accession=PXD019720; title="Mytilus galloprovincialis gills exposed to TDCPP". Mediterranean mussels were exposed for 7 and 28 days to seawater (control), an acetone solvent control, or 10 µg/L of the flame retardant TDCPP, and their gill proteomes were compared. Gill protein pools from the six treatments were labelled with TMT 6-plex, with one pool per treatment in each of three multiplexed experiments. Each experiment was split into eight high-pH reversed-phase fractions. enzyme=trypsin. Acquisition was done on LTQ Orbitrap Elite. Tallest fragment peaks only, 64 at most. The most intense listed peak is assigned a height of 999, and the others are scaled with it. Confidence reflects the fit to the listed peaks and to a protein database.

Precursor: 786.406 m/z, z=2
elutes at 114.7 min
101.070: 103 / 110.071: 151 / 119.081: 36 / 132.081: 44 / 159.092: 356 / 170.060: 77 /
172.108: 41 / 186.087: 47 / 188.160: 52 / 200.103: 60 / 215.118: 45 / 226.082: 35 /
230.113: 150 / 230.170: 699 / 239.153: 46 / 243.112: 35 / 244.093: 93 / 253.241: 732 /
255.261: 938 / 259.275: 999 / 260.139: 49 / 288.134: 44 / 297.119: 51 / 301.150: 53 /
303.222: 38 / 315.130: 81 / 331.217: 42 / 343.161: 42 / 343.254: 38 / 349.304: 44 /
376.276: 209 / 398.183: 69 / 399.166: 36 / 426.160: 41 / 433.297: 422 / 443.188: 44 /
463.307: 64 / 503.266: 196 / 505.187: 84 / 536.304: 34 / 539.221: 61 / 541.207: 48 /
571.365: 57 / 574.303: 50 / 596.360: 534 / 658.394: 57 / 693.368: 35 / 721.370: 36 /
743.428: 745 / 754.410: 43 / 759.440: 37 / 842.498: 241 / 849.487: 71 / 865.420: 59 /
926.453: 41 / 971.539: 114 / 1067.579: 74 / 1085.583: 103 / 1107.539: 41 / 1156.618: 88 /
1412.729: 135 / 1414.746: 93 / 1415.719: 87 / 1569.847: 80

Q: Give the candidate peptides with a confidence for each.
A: WTQANEVFYGK(tmt)
Probability: 0.99

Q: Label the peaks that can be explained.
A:
376.276,y1 +K(tmt)
433.297,y2 +G
596.360,y3 +Y
743.428,y4 +F
842.498,y5 +V
971.539,y6 +E
1085.583,y7 +N
1156.618,y8 +A
693.368,y10^2 +TQ
288.134,b2 +WT
1067.579,y7-18
398.183,b3-18
399.166,b3-17
260.139,a2
297.119,internal ANE-18
301.150,internal TQA
315.130,internal ANE
343.161,internal NEV
443.188,internal QANE
101.070,immonium Q
159.092,immonium W
230.170,cleaved tag

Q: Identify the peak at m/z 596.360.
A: At m/z 596.360 the ion is y3, which denotes the last 3 residues (YGK), charge 1+.

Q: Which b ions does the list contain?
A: b2.

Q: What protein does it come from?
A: ATP synthase subunit b (MGAL_10B057900, A0A8B6F178), residues 58 to 68; it is shared, with other genes numbering 1.